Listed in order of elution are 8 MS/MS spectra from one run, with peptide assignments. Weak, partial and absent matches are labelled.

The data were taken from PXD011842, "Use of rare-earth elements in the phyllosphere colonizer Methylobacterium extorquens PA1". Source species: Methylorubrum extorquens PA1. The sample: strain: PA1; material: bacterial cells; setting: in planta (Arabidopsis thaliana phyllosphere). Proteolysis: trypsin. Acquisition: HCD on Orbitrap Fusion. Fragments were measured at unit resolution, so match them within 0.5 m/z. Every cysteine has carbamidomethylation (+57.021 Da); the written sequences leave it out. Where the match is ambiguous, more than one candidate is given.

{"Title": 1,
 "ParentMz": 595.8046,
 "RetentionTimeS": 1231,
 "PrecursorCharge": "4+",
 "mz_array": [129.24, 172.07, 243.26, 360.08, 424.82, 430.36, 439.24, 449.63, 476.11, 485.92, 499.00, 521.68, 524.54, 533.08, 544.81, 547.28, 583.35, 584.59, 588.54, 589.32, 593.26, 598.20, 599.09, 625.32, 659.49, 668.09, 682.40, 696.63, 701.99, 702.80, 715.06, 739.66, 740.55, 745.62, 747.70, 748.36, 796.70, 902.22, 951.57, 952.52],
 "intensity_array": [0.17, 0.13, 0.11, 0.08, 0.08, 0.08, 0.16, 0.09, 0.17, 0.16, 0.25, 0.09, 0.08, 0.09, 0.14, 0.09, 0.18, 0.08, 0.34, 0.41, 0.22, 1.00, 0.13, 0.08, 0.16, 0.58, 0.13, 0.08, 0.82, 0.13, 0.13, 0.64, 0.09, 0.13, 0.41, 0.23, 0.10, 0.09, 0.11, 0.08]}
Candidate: no reliable match

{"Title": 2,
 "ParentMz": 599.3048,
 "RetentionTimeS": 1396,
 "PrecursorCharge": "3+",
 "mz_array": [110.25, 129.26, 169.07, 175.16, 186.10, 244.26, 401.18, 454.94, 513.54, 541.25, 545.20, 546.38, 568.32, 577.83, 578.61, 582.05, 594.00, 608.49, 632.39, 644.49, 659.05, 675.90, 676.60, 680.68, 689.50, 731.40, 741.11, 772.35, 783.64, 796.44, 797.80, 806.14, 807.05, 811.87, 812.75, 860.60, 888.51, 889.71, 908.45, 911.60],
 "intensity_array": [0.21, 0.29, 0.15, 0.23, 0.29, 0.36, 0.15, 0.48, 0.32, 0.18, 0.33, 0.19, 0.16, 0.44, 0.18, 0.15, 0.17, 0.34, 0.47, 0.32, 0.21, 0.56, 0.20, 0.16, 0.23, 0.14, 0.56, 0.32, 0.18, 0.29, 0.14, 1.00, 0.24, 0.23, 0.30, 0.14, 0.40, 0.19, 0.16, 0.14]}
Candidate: unassigned

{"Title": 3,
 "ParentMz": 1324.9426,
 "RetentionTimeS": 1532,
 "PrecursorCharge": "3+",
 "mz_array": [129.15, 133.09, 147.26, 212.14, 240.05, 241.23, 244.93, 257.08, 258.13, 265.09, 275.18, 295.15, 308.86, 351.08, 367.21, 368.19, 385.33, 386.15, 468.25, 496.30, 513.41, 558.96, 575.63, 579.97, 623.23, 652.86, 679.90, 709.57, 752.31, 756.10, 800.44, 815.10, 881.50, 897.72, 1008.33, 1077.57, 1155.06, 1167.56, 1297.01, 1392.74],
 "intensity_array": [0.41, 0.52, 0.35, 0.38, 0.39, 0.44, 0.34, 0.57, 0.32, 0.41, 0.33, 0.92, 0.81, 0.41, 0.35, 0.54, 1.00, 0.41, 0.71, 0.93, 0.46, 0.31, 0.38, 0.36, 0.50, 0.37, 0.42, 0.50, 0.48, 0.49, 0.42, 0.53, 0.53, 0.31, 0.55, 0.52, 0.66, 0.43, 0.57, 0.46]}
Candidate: unassigned

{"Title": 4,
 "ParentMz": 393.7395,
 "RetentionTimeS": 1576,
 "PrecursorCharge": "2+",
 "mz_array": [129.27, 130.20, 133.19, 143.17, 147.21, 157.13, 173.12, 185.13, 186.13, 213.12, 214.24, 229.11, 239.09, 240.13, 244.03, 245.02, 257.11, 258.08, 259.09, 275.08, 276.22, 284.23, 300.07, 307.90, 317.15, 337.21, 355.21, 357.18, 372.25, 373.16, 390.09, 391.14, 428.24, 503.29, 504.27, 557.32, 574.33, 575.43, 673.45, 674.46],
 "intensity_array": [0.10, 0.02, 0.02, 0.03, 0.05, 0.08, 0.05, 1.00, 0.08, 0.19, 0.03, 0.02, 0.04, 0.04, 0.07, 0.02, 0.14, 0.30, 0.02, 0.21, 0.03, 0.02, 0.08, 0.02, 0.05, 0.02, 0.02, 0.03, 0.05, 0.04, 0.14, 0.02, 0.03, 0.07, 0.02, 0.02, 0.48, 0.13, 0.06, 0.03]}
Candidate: LVALDQK [98%]
Formula: C35H63N9O11
Mass error: -0.3 ppm
Matched intensity: 79%
Order taken from the database: none
Peaks accounted for: 129.27 (y1-H2O or y2-H2O 2+), 147.21 (y1), 185.13 (a2), 213.12 (b2), 257.11 (y2-H2O), 258.08 (y2-NH3), 275.08 (y2), 284.23 (b3), 372.25 (y3-H2O), 390.09 (y3), 391.14 (y3 M+1), 503.29 (y4), 504.27 (y4 M+1), 557.32 (y5-NH3), 574.33 (y5), 575.43 (y5 M+1), 673.45 (y6), 674.46 (y6 M+1)

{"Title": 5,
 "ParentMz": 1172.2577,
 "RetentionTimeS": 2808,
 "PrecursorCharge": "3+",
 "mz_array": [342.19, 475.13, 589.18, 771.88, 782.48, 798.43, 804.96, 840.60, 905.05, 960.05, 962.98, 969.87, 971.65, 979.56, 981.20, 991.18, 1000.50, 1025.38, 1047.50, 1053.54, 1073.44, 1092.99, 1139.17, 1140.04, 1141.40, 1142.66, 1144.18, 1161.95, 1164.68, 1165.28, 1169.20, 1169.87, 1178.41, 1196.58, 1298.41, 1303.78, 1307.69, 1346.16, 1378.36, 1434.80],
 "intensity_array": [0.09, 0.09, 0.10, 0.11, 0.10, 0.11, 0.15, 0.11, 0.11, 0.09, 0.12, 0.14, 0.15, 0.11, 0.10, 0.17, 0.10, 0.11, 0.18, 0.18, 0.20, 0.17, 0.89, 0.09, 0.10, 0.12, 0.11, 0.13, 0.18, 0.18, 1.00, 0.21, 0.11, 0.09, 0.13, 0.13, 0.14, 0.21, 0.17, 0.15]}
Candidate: no reliable match

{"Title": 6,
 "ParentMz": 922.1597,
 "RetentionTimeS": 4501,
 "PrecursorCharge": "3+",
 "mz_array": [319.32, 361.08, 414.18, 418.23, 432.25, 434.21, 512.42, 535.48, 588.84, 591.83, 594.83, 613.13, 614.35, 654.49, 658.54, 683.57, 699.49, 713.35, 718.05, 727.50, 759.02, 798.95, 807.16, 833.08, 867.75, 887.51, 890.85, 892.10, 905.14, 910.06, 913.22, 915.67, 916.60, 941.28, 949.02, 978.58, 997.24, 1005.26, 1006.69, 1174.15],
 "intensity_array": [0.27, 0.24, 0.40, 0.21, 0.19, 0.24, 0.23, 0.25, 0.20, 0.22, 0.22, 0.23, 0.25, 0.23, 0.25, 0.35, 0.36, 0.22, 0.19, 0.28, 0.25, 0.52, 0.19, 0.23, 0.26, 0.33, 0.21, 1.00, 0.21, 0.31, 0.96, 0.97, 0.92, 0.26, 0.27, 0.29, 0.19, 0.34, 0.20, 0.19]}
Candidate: no peptide assigned

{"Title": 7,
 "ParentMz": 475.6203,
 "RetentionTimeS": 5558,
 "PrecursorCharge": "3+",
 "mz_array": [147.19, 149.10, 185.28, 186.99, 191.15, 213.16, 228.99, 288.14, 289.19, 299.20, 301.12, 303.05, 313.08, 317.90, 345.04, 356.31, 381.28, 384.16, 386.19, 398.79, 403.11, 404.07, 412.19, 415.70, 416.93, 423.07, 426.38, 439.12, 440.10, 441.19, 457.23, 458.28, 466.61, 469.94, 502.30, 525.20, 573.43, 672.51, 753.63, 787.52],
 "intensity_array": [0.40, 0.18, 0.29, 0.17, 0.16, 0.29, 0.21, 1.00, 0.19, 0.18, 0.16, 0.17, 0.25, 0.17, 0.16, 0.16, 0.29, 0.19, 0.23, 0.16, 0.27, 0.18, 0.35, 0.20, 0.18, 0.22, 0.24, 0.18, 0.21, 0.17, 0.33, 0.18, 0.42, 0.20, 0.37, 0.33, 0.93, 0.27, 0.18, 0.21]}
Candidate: VLAGAILDVAVDLR [99%]
Formula: C64H113N17O19
Mass error: -0.6 ppm
Matched intensity: 44%
Order taken from the database: V1-L2, A3-A5, L13-R14
Peaks accounted for: 185.28 (a2), 213.16 (b2), 288.14 (y2), 403.11 (y3), 412.19 (b5), 469.94 (precursor-H2O 3+), 502.30 (y4), 525.20 (b6), 573.43 (y5), 672.51 (y6), 753.63 (b8), 787.52 (y7)

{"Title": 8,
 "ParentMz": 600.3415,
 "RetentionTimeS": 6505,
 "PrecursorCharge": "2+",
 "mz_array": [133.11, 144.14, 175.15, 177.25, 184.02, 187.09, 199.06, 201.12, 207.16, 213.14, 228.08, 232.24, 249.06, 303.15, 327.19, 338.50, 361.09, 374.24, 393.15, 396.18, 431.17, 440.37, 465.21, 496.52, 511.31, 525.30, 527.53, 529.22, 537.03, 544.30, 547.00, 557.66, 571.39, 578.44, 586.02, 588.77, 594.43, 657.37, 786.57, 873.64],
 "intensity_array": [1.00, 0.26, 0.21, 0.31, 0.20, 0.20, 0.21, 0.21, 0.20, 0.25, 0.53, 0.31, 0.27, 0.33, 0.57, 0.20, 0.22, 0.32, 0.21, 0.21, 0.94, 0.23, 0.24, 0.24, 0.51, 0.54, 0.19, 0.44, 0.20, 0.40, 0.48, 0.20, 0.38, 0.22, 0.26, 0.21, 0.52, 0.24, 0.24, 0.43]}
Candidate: QVVLVDKGEGR [70%]
Peaks accounted for: 175.15 (y1), 228.08 (b2), 232.24 (y2), 327.19 (b3), 361.09 (y3), 440.37 (b4), 527.53 (y10-H2O 2+), 873.64 (y8)